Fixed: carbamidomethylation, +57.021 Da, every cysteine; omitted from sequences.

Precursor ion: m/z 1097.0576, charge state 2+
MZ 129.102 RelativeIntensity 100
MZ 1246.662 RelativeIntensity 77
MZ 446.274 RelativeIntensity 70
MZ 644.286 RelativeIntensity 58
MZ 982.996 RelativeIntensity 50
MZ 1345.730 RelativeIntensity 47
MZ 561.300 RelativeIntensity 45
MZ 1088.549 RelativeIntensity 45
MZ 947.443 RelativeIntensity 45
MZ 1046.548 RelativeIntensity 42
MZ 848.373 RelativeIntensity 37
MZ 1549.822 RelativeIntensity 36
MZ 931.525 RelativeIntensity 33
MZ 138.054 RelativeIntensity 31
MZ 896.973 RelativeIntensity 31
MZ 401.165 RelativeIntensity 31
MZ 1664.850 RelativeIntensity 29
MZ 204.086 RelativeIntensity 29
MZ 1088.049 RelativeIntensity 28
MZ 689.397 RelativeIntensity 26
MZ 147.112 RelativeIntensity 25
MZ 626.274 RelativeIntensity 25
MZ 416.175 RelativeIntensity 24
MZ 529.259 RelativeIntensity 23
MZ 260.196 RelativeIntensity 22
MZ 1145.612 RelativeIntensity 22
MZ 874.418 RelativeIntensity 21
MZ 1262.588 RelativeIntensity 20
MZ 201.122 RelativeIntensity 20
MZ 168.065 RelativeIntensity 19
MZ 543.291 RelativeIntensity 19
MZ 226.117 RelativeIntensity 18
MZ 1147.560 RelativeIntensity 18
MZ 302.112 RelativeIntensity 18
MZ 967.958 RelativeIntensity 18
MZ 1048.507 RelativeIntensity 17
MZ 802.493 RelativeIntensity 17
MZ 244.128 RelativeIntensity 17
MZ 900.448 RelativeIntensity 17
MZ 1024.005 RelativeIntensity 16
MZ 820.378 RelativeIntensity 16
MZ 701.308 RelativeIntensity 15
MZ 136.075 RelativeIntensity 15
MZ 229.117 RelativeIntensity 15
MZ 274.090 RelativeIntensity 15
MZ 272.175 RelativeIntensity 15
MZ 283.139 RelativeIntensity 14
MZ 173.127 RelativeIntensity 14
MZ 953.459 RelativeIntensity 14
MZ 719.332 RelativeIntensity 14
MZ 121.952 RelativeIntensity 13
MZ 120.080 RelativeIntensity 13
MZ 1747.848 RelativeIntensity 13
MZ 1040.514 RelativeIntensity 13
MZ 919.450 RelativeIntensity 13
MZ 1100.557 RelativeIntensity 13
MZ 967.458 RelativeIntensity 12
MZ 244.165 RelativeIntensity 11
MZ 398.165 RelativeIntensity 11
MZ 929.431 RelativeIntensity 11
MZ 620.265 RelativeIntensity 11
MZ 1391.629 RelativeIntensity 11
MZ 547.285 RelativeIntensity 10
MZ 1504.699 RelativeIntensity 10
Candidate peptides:
#1 IDGDKDGFVTVDELKDWIK (99%)
Mods: none
Calculated mass: 2192.1001 Da
Mass error: +0.2 ppm
Share of listed intensity explained: 79%
Bonds covered: 17 of 18
Protein match: Calumenin (CALU, O43852)
Neutral mass: 2192.101 Da
Residues whose order the peaks leave open: G3-D4
Explained peaks:
- Imm-F, 120.080
- y1-H2O, 129.102
- y1, 147.112
- a2, 201.122
- b2, 229.117
- internal DK, 244.128
- y2, 260.196
- internal DW, 302.112
- b4, 401.165
- internal DGDK, 416.175
- y3, 446.274
- b5, 529.259
- y4-H2O, 543.291
- y4, 561.300
- b6-H2O, 626.274
- b6, 644.286
- y5, 689.397
- b7, 701.308
- a8, 820.378
- b8, 848.373
- b16++, 874.418
- y15++, 896.973
- a9, 919.450
- b9-H2O, 929.431
- y7, 931.525
- b9, 947.443
- b17++, 967.458
- b17++ isotope, 967.958
- y17++, 982.996
- b18++, 1024.005
- y18++, 1040.514
- y8, 1046.548
- parent-H2O++, 1088.049
- parent-NH3++, 1088.549
- y9, 1145.612
- b11, 1147.560
- y10, 1246.662
- b12, 1262.588
- y11, 1345.730
- b13, 1391.629
- b14, 1504.699
- y13, 1549.822
- y14, 1664.850

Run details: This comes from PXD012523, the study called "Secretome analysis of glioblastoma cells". The sample is from Homo sapiens. The study asks which proteins glioblastoma cells secrete under hypoxia in a PERK-dependent way. Conditioned serum-free media from LN308 cells were collected after 72 h under hypoxia or normoxia, with or without the PERK inhibitor GSK2606414, and analysed by label-free shotgun proteomics. Proteins were cut into peptides with trypsin. MS/MS on Q Exactive, fragmentation by HCD.